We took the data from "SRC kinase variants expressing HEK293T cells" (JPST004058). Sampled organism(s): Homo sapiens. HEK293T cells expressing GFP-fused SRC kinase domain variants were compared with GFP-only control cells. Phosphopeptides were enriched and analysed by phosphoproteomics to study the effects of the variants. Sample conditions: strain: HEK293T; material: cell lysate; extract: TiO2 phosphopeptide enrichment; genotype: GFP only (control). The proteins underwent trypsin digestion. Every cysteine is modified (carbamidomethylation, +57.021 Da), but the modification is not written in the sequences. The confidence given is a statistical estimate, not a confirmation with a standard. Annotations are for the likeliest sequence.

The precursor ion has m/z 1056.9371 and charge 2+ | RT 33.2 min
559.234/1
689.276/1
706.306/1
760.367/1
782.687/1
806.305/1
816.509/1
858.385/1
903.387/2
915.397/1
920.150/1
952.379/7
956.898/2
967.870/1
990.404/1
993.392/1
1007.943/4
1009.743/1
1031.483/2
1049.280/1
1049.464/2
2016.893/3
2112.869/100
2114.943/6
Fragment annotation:
prec 2112.869
prec-H3PO4++ 1007.943
y16++ 956.898
y8 1031.483
y5-NH3 689.276
b5 559.234
y5 706.306
b9 915.397
b8 858.385
Sequence: AEDKDEGIGS[+79.9663]PDIWEDEK [highly likely, 90%]
Mods: phosphorylation on S10 | Formula: C86H130N21O39P | Calculated mass: 2111.8572 Da | Explained intensity: 79% | Protein: Transcription factor AP-4 (TFAP4, Q01664) | Position in protein: 130-147 | Organism: Homo sapiens | Measured neutral mass: 2111.860 Da